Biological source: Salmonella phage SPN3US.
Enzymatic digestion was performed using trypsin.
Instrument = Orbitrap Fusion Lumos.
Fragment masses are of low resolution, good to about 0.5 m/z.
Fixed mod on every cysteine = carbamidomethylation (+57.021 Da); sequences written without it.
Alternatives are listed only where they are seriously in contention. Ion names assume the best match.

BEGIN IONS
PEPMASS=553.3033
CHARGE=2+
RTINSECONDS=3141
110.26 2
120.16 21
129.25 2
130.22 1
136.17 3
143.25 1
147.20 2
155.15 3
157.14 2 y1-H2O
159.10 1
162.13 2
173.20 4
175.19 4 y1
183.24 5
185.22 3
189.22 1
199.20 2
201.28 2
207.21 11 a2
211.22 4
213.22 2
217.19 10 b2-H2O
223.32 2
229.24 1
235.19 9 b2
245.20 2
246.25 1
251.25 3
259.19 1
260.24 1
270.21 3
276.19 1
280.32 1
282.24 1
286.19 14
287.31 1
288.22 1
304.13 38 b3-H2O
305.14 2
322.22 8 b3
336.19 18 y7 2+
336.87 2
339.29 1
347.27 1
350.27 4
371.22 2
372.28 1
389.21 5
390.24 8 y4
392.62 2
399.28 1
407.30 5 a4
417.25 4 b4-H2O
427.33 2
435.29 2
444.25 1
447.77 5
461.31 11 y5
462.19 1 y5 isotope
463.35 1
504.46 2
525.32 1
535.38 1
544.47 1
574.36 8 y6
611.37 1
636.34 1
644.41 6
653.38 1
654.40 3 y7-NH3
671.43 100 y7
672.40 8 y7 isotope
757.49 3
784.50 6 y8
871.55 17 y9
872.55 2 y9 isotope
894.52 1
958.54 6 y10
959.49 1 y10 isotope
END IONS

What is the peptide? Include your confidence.
* FSSLPLAGSAR (0.99)

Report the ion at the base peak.
The peak at m/z 671.43 comes from y7, that is, the last 7 residues (PLAGSAR), charge 1+.

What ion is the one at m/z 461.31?
The annotation at m/z 461.31 is y5, which stands for the last 5 residues (AGSAR), charge 1+.

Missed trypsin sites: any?
None.

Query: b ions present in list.
b2 and b3.